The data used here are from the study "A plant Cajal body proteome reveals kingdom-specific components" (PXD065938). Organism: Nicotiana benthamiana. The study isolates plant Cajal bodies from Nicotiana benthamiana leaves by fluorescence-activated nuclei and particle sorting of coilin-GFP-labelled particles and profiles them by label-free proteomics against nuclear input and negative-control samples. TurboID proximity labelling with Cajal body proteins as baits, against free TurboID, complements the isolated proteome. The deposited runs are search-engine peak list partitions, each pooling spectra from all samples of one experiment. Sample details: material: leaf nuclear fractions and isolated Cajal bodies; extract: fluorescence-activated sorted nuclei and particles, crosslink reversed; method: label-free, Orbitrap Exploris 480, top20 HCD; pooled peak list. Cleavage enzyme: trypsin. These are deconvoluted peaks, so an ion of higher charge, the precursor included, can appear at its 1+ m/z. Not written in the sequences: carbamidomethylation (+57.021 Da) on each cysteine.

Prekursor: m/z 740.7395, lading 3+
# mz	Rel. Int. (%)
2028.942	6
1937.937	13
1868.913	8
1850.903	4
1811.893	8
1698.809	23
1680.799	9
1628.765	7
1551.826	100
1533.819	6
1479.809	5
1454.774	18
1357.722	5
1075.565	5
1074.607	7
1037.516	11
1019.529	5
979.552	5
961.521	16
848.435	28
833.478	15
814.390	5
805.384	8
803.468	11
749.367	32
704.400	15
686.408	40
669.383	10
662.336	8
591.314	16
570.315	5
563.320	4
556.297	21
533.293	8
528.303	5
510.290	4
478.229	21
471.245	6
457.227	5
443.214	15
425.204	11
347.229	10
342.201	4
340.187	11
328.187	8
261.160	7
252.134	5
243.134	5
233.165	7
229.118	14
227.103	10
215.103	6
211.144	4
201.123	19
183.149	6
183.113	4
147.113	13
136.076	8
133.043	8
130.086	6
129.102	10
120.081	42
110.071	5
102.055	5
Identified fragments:
* 147.11 = y1
* 347.23 = y3
* 533.29 = y5
* 662.34 = y6
* 749.37 = y7
* 848.44 = y8
* 961.52 = y9
* 1074.61 = y10
* 1357.72 = y13
* 1454.77 = y14
* 1551.83 = y15
* 229.12 = b2
* 328.19 = b3
* 443.21 = b4
* 556.30 = b5
* 669.38 = b6
* 129.10 = y1-H2O
* 130.09 = y1-NH3
* 1533.82 = y15-H2O
* 425.20 = b4-H2O
* 102.06 = a1
* 201.12 = a2
* 528.30 = a5
* 183.15 = IP-CO internal
* 211.14 = IP internal
* 215.10 = VD internal
* 227.10 = PE internal
* 243.13 = EL internal
* 252.13 = PPG internal
* 340.19 = PEL internal
* 342.20 = DII internal
* 478.23 = PPGPE internal
* 591.31 = PPGPEL internal
Peptide call: Q(+0.98)VVDIIPPGPELLVSEGESIK 98%
Error: +1.3 ppm
Share of listed intensity explained: 60%
From protein: Cytochrome f (petA, Q3C1I8)
Precursor neutral mass: 2219.197 Da
Order taken from the database: Q1-V2, G9-E11, G17-E18, S19-I20